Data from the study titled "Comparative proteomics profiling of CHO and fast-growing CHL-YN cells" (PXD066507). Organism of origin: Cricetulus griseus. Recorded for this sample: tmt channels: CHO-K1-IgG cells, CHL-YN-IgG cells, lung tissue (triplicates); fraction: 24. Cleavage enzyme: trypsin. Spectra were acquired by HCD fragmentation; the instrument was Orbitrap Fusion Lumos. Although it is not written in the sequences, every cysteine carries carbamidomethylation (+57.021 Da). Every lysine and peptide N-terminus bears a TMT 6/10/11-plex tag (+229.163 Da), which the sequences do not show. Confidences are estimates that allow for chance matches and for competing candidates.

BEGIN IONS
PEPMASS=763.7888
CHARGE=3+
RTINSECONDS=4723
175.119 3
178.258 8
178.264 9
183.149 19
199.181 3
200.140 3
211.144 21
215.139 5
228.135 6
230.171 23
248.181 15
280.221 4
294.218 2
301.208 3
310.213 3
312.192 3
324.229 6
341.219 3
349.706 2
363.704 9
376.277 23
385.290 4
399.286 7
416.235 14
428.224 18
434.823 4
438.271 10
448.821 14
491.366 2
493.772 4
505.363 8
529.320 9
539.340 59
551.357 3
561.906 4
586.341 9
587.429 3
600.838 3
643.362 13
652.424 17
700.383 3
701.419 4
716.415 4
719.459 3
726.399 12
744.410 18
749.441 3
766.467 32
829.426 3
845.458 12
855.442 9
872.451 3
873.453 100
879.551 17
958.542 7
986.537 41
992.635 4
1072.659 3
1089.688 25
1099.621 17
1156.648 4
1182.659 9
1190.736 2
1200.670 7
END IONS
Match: ADLGGTEILTPLLNIYK
Estimated probability: 99%
Also possible: nothing close
Molecular formula: C100[13C]8H179N21[15N]2O30; Theoretical neutral mass: 2288.3397 Da; Precursor mass error: +2.1 ppm; Explained intensity: 79%; Backbone bonds with an ion: 16 of 16; Measured neutral mass: 2288.345 Da
Explained peaks: 873.453 b7; 539.340 y2; 986.537 b8; 766.467 y4; 1089.688 y7; 230.171 cleaved tag; 376.277 y1; 211.144 internal PL; 183.149 internal PL-CO; 744.410 b6; 652.424 y3; 1099.621 b9; 879.551 y5; 416.235 b2; 643.362 b5; 726.399 b6-H2O; 845.458 a7; 438.271 internal PLLN; 586.341 b4; 529.320 b3; 855.442 b7-H2O; 1182.659 b10-H2O; 958.542 a8; 1200.670 b10; 324.229 internal PLL; 228.135 internal LN; 215.139 internal LT; 716.415 a6; 992.635 y6; 312.192 internal LTP; 551.357 internal PLLNI; 749.441 y4-NH3; 301.208 b1; 200.140 internal LN-CO; 1072.659 y7-NH3; 341.219 internal LLN; 1190.736 y8